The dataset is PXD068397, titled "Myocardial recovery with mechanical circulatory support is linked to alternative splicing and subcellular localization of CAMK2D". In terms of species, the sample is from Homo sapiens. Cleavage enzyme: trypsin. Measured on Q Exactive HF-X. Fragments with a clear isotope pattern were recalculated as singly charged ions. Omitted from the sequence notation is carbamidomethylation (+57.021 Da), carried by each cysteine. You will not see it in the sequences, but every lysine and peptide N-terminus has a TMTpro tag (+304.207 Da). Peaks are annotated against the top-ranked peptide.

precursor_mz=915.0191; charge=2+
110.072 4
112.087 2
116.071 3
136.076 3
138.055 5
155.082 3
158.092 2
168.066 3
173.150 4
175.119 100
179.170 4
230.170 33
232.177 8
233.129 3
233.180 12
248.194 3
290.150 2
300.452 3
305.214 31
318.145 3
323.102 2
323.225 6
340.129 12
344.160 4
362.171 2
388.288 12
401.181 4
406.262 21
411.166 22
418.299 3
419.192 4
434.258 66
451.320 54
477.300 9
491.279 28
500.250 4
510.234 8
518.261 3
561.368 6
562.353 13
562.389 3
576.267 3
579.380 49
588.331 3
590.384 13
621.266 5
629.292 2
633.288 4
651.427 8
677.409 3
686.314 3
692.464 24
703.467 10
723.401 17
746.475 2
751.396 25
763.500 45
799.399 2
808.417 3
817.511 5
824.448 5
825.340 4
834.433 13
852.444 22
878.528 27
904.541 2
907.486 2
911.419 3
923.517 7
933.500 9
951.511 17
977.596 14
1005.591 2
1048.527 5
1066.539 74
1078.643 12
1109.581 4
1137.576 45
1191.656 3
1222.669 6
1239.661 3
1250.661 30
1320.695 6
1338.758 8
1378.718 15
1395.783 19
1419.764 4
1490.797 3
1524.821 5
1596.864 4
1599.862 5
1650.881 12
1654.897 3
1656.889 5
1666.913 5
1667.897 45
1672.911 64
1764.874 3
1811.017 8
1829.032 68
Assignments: 451.320 y1 +K | 579.380 y2 +Q | 692.464 y3 +I | 763.500 y4 +A | 878.528 y5 +D | 977.596 y6 +V | 1078.643 y7 +T | 1338.758 y9 +PY | 1395.783 y10 +G | 434.258 b1 +E | 491.279 b2 +G | 588.331 b3 +P | 751.396 b4 +Y | 852.444 b5 +T | 951.511 b6 +V | 1066.539 b7 +D | 1137.576 b8 +A | 1250.661 b9 +I | 1378.718 b10 +Q | 561.368 y2-H2O | 562.353 y2-NH3 | 746.475 y4-NH3 | 834.433 b5-H2O | 933.500 b6-H2O | 1048.527 b7-H2O | 406.262 a1 | 723.401 a4 | 824.448 a5 | 923.517 a6 | 1109.581 a8 | 1222.669 a9 | 1829.032 precursor | 155.082 int(GP) | 318.145 int(GPY) | 344.160 int(PYT-H2O) | 362.171 int(PYT) | 419.192 int(GPYT) | 576.267 int(PYTVD) | 136.076 imm. Y | 305.214 whole tag
Matches: {"EGPYTVDAIQK": 0.99}
Mods: only the fixed ones
Elemental formula: C70[13C]14H135N15[15N]4O25
Share of listed intensity explained: 60%
Backbone bonds with an ion: 10 of 10
From protein: Dystrophin (DMD, P11532)
Protein positions: 2608-2618
Organism: Homo sapiens
Observed mass: 1828.024 Da
Order not shown by the fragments: none